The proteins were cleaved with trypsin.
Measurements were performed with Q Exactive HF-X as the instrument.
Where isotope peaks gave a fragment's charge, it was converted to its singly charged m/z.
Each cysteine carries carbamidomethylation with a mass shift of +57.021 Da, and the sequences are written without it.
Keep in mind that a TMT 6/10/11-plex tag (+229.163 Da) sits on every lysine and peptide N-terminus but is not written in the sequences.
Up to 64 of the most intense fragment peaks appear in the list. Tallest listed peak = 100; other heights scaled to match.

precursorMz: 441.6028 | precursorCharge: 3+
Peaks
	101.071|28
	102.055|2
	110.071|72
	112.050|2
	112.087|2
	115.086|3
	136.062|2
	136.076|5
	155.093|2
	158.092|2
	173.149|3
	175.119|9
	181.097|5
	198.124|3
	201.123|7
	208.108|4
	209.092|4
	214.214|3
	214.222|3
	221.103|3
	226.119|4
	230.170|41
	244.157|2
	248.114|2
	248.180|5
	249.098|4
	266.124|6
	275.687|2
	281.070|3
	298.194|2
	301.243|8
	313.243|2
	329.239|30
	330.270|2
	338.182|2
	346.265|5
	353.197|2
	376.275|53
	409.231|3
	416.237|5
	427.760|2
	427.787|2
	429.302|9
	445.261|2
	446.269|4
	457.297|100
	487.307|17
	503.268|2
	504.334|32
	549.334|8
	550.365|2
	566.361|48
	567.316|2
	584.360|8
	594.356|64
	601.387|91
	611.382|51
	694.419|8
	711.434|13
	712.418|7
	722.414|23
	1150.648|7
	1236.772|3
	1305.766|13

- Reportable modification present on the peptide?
  Negative.

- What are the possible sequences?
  {"VQHQPQK": 0.99}

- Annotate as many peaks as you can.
  101.071 (imm Q) | 110.071 (imm H) | 198.124 (int(QP-CO)) | 226.119 (int(QP)) | 230.170 (whole tag) | 244.157 (y2-NH3 2+) | 266.124 (int(QH)) | 301.243 (a1) | 329.239 (b1) | 353.197 (b4-NH3 2+) | 376.275 (y1) | 429.302 (a2) | 457.297 (b2) | 487.307 (y2-NH3) | 504.334 (y2) | 566.361 (a3) | 584.360 (y3-NH3) | 594.356 (b3) | 601.387 (y3) | 694.419 (a4) | 711.434 (y4-H2O) | 712.418 (y4-NH3) | 722.414 (b4)